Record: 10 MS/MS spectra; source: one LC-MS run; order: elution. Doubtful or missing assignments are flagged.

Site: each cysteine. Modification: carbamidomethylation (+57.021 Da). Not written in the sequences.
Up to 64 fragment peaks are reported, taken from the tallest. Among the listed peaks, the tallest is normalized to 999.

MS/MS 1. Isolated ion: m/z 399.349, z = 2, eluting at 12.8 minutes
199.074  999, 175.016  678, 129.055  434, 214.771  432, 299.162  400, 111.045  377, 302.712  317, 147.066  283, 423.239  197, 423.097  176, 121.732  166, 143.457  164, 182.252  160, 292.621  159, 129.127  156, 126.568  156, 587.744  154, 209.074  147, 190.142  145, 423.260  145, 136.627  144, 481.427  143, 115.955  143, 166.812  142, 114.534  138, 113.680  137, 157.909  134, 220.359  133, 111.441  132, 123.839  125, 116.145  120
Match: no peptide assigned
Precursor neutral mass: 796.683 Da

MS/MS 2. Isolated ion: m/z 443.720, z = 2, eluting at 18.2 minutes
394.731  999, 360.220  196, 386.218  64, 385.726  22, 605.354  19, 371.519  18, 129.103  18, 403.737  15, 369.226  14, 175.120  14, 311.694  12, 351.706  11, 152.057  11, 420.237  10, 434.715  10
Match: S[Phospho]PPRPPR [good]
Modified residues: phosphorylation on S1; Precursor neutral mass: 885.425 Da; Residues whose order the peaks leave open: P3-R4
Peak identities: 394.731 precursor-H3PO4++, 360.220 y6++, 605.354 y5-NH3, 369.226 y3, 175.120 y1, 311.694 y5++, 351.706 y6-NH3++, 420.237 b4-H3PO4, 434.715 precursor-H2O++

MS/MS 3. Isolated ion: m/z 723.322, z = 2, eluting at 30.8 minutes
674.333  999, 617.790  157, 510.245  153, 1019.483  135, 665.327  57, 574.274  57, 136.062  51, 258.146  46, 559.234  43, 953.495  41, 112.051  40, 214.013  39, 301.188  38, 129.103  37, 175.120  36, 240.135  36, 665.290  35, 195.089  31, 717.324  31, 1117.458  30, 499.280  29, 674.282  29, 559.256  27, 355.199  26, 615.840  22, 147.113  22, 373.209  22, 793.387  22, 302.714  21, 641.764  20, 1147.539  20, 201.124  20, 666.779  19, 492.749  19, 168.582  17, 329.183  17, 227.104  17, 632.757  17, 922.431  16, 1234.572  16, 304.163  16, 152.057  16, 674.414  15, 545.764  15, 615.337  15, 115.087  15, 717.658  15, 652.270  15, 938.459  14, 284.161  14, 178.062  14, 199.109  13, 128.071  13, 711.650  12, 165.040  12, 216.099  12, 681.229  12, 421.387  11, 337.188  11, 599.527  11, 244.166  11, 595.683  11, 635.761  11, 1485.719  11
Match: ISGAPEKYES[Phospho]ER [fair]
Precursor neutral mass: 1444.629 Da
Peak identities: 674.333 precursor-H3PO4++, 617.790 y11-H3PO4++, 510.245 y8-H3PO4++, 1019.483 y8-H3PO4, 574.274 y10-H3PO4++, 258.146 b3, 559.234 y8++, 301.188 a4, 175.120 y1, 240.135 b3-H2O, 665.290 y5-H3PO4, 1117.458 y8, 355.199 int PEK, 793.387 y6-H3PO4, 1147.539 y10-H3PO4, 201.124 b2, 666.779 y11++, 329.183 b4, 227.104 int PE, 922.431 y7-H3PO4, 1234.572 y11-H3PO4, 304.163 y2, 545.764 y9-H3PO4++, 199.109 int PE-CO, 216.099 int SGA, 337.188 int PEK-H2O

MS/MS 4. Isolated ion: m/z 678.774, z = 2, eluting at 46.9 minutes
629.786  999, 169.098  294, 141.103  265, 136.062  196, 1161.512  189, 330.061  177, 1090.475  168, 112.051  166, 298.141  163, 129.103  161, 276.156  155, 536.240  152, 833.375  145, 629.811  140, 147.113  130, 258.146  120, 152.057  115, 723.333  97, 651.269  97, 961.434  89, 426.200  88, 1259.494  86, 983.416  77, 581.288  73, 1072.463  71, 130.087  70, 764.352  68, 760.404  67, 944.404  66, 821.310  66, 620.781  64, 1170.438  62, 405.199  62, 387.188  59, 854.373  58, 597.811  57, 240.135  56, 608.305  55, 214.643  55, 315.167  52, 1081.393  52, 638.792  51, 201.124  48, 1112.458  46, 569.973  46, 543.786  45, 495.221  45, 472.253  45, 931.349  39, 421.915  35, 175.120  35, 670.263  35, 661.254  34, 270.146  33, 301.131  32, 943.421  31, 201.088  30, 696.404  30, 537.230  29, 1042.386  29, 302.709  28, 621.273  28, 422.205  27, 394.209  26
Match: unassigned
Precursor neutral mass: 1355.533 Da

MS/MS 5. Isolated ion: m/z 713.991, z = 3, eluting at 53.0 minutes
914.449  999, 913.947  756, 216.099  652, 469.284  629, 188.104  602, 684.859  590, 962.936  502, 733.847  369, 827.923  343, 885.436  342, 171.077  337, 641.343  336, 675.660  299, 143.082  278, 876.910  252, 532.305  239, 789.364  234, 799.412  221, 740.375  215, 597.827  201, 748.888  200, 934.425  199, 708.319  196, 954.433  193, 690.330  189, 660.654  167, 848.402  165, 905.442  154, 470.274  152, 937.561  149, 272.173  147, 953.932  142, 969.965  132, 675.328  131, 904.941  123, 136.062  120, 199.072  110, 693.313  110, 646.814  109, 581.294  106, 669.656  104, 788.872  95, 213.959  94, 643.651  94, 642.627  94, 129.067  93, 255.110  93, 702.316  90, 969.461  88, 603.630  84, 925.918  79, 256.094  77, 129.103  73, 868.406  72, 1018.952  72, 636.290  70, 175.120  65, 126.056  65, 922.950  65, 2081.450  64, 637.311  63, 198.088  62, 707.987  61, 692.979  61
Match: unidentified
Precursor neutral mass: 2138.951 Da

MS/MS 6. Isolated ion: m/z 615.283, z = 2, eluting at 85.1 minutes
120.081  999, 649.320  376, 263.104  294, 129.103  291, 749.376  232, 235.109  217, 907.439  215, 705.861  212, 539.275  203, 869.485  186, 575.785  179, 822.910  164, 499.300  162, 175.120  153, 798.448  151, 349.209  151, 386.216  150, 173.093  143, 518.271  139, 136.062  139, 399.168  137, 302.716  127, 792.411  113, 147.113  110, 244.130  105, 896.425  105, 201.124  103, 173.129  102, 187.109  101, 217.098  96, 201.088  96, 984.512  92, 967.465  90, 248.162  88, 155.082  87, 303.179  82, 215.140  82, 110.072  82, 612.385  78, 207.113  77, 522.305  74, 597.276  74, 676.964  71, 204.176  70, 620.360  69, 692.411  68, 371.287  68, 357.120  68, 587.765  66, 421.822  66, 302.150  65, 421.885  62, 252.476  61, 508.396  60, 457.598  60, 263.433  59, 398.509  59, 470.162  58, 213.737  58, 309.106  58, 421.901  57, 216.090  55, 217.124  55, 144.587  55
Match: FDAGELIT[Phospho]QR [firm]
Modified residues: phosphorylation on T8; Source protein: Prohibitin 1 (PHB1, P35232); Precursor neutral mass: 1228.551 Da; Residues whose order the peaks leave open: F1-D2, G4-L6, I7-T8
Peak identities: 120.081 imm F, 263.104 b2, 235.109 a2, 869.485 y8-H3PO4, 499.300 y4-H3PO4, 175.120 y1, 798.448 y7-H3PO4, 386.216 y3-H3PO4, 896.425 y7, 984.512 y9-H3PO4, 967.465 y8, 303.179 y2, 612.385 y5-H3PO4, 597.276 y4
Probably mixed in: EAFSLFDKDGDGTITTK, 3+, precursor 615.64. Ions: 147.113 y1, 201.088 b2, 248.162 y2, 349.209 y3, 620.360 y6, 792.411 y8, 907.439 y9

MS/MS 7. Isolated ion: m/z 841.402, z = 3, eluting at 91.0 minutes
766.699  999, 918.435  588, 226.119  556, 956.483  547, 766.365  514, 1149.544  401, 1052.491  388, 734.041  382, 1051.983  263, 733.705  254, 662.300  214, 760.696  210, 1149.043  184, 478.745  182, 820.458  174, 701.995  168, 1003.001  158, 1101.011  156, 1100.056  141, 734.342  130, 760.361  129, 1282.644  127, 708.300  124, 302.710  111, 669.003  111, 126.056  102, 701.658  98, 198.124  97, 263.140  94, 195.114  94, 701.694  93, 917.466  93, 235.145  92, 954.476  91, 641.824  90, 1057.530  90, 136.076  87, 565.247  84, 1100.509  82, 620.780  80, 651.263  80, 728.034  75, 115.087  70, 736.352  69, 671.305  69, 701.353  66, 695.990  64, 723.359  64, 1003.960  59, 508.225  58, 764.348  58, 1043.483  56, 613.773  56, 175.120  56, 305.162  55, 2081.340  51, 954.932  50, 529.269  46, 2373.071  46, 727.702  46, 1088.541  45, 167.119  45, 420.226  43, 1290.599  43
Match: unknown
Precursor neutral mass: 2521.184 Da

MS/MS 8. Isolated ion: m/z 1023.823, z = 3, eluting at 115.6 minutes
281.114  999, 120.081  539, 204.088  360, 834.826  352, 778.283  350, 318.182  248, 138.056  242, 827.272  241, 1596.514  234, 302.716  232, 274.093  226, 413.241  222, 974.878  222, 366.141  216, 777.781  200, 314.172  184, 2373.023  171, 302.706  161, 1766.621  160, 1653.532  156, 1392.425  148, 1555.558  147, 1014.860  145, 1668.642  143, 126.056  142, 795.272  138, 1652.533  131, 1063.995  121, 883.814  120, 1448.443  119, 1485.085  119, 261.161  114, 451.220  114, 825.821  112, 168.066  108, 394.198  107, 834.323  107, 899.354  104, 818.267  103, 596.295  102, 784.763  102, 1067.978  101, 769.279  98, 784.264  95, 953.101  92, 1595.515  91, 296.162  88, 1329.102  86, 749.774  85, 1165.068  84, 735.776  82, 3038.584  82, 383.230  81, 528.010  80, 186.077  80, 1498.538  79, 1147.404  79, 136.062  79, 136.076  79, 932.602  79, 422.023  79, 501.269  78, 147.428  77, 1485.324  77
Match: not identified
Precursor neutral mass: 3068.447 Da

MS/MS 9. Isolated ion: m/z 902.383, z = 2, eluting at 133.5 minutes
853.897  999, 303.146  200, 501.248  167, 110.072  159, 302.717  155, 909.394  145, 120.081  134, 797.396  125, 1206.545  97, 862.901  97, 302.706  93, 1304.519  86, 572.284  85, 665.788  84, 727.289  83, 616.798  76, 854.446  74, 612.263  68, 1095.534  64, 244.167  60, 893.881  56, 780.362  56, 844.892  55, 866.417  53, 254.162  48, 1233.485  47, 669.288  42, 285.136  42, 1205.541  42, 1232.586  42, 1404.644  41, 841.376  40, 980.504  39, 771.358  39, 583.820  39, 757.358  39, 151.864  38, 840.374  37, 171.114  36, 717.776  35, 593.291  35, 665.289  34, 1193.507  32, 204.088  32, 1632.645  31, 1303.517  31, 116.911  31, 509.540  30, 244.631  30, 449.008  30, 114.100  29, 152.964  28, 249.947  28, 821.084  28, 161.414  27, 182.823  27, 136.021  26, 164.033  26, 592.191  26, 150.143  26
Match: not identified
Precursor neutral mass: 1802.751 Da

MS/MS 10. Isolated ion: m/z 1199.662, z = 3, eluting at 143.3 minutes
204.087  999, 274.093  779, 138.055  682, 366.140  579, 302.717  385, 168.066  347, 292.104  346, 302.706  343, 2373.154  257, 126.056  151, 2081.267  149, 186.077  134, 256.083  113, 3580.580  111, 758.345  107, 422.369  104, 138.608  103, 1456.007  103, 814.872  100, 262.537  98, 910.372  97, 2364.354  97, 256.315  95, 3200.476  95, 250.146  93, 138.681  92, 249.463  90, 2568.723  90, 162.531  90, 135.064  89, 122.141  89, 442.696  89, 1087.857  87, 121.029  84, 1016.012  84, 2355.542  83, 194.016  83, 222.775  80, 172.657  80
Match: no confident match
Precursor neutral mass: 3595.964 Da

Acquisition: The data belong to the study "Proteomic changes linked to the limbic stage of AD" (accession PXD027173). The sample is from Homo sapiens. Sample details: material: brain tissue, perirhinal cortex; clinical group: Alzheimer's disease (Braak stage III-IV); extract: Fe(III)-IMAC phosphopeptide enrichment. Protein digestion was performed with trypsin. The instrument was Q Exactive HF, and the fragmentation method was HCD.